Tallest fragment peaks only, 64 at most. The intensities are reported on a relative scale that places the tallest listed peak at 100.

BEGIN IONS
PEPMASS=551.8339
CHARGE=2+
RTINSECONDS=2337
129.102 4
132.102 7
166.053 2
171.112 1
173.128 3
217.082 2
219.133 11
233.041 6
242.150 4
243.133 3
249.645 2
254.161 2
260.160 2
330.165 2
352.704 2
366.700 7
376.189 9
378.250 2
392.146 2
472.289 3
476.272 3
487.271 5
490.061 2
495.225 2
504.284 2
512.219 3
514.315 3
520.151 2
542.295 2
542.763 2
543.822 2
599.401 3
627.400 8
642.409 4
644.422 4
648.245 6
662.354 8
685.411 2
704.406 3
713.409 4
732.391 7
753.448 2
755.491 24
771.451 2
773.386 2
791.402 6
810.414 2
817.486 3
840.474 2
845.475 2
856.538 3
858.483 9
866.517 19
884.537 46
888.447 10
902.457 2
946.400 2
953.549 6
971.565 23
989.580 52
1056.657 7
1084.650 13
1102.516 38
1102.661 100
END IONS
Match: IPRFIKESL
Probability correct: 0.99
Modifications: none
Precursor mass error: -1.3 ppm
Explained intensity: 61%
Order not fixed by the main ion series: P2-F4
Peak annotations: prec at 1102.661 | y8 at 989.580 | b7 at 884.537 | b6 at 755.491 | b8 at 971.565 | b7-H2O at 866.517 | y2 at 219.133 | b5 at 627.400 | y1 at 132.102 | b8-H2O at 953.549 | int(PRFIK) at 642.409 | a5 at 599.401 | a7 at 856.538 | b4 at 514.315 | y4 at 476.272 | y3-H2O at 330.165 | int(PRFIKE) at 771.451 | b6^2+ at 378.250

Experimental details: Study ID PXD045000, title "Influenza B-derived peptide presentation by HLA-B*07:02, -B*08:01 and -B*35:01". Sample species: Homo sapiens. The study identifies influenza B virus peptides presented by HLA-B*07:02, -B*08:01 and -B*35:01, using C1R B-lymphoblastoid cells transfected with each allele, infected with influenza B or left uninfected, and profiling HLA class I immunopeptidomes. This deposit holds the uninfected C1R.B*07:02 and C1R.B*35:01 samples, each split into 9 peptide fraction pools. Recorded for this sample: strain: C1R.B*07:02; material: B-lymphoblastoid cells; genotype: transfected with HLA-B*07:02; treatment: uninfected; extract: HLA class I peptides immunopurified with W6/32 antibody; fraction: pool 2. Was there a digestion step? No, the peptides were measured without protease treatment. Data were collected on Q Exactive.